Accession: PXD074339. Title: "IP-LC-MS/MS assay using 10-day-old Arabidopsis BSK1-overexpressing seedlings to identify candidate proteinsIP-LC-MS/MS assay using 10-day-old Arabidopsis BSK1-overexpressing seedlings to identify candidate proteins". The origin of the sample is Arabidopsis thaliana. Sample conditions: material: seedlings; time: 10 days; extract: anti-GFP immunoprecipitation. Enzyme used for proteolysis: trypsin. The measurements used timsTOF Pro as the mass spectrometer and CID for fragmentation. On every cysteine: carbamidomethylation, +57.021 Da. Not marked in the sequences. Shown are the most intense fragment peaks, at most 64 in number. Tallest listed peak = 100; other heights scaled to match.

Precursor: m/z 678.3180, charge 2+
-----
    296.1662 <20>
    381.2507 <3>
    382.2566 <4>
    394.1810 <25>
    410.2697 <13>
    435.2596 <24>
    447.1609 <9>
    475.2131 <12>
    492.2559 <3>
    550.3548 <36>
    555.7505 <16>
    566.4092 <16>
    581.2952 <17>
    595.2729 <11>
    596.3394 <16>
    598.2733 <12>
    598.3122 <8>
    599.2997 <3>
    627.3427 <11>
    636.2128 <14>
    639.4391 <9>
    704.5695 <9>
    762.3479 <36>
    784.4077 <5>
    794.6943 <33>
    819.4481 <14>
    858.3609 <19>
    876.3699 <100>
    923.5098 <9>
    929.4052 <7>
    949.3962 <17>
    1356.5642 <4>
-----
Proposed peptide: [Gln->pyro-Glu]-QALLADYGFSCK
Posterior probability: 90%
Modifications: cyclisation to pyroglutamate on the N-terminus
Theoretical neutral mass: 1354.6227 Da
Cleavages seen: 4 of 11
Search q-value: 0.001
Residues whose order the peaks leave open: Q1-L3, L4-A5, D6-Y7, G8-F9, S10-K12
Fragment annotation: y3 = 394.1810 | y5 = 598.2733 | y7 = 876.3699 | b3 = 296.1662 | y7-H2O = 858.3609